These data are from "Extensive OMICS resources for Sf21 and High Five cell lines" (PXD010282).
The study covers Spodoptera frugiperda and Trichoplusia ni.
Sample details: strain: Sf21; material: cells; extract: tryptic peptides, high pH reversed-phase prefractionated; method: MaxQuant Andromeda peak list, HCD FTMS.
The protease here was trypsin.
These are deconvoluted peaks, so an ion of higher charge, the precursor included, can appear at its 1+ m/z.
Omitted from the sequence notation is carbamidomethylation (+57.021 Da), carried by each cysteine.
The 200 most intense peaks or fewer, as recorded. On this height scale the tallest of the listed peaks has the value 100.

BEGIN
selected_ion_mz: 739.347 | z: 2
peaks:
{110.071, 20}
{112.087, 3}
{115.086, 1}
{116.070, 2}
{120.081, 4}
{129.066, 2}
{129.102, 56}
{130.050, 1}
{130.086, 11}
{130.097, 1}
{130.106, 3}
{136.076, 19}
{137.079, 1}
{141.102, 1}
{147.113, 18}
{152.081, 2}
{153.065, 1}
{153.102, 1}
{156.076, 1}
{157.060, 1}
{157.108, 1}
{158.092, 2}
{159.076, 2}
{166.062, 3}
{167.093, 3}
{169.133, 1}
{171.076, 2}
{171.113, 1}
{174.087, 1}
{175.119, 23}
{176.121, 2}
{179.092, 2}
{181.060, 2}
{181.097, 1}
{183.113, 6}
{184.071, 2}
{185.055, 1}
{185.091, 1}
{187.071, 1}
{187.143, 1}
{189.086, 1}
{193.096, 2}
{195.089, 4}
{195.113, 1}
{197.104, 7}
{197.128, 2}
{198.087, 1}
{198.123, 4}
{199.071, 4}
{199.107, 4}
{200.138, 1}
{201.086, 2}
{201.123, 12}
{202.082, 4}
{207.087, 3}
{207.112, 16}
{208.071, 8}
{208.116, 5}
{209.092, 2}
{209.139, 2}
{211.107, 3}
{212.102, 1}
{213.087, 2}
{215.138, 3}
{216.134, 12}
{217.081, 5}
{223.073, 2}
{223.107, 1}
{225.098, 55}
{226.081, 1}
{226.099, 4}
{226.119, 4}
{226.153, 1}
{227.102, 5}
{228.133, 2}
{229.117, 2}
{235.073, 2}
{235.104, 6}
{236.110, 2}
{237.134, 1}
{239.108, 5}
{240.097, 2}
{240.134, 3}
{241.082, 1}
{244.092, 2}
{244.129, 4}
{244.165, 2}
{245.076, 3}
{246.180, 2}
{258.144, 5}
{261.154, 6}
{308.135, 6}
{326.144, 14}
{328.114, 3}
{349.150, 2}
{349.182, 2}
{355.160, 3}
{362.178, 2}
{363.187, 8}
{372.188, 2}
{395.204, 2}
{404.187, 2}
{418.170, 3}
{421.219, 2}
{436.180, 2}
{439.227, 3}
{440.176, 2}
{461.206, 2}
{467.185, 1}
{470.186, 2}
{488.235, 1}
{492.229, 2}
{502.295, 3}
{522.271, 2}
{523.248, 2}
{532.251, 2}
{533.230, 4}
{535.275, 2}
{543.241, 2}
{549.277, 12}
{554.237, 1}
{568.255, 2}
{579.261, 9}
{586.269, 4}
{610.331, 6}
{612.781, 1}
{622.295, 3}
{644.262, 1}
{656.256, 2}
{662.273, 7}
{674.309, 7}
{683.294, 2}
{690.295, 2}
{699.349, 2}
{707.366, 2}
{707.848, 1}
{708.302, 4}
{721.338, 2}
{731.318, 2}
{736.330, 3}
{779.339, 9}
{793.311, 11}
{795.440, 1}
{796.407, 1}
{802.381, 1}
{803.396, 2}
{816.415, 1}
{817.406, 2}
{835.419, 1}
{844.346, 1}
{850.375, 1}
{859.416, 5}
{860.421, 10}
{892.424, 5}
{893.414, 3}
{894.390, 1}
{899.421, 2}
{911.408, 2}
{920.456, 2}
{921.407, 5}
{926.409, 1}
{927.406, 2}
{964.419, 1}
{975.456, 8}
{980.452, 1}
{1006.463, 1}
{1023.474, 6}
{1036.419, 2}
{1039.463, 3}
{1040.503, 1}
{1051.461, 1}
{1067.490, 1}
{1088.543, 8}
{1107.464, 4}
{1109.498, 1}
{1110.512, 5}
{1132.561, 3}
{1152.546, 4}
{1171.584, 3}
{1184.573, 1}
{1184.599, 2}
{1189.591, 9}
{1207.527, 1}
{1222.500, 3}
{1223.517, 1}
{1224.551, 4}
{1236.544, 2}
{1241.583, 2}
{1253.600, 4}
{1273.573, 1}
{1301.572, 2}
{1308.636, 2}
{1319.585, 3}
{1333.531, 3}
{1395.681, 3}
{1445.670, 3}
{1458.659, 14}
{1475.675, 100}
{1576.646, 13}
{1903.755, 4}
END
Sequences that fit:
* SHTLM(+15.99)LAESESEK (confidence 99%)
Modified residues: oxidation on M5
Calculated mass: 1476.6766 Da
Explained intensity: 33%
Cleavages seen: 10 of 12
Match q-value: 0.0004
What each peak is: 110.071 (imm(H)) | 129.102 (y1-H2O) | 130.086 (y1-NH3) | 147.113 (y1) | 197.104 (a2) | 207.087 (b2-H2O) | 225.098 (b2) | 226.099 (b2 isotope) | 258.144 (y2-H2O) | 308.135 (b3-H2O) | 326.144 (b3) | 363.187 (y3) | 421.219 (b4-H2O) | 439.227 (b4) | 461.206 (int(M(+15.99)LAE)) | 492.229 (y4) | 568.255 (b5-H2O) | 579.261 (y5) | 586.269 (b5) | 690.295 (y6-H2O) | 699.349 (b6) | 708.302 (y6) | 779.339 (y7) | 892.424 (y8) | 899.421 (b8) | 975.456 (y9-CH4SO) | 1039.463 (y9) | 1088.543 (y10-CH4SO) | 1152.546 (y10) | 1189.591 (y11-CH4SO) | 1253.600 (y11)